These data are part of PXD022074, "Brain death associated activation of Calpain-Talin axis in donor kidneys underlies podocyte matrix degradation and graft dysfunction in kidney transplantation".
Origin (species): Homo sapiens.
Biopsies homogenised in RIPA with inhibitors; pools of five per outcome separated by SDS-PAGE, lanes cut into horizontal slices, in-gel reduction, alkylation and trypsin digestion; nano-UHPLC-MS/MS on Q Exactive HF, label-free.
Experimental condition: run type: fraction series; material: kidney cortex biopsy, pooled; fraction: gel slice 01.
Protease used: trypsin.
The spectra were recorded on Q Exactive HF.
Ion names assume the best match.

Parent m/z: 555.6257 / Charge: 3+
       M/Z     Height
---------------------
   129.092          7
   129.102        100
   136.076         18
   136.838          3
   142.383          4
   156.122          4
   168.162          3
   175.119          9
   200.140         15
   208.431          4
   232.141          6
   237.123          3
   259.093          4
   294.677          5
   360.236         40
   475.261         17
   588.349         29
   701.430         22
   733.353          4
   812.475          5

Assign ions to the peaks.
y1 +R 175.119 | y2 +G 232.141 | y3 +K 360.236 | y4 +D 475.261 | y5 +L 588.349 | y5(2+) 294.677 | y6 +L 701.430 | b2 +AK 200.140 | int EE 259.093 | imm(Y) 136.076

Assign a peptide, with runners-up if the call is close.
AKEETYNQLLDKGR
Reliability: 99%

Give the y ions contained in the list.
y1, y2, y3, y4, y5 and y6.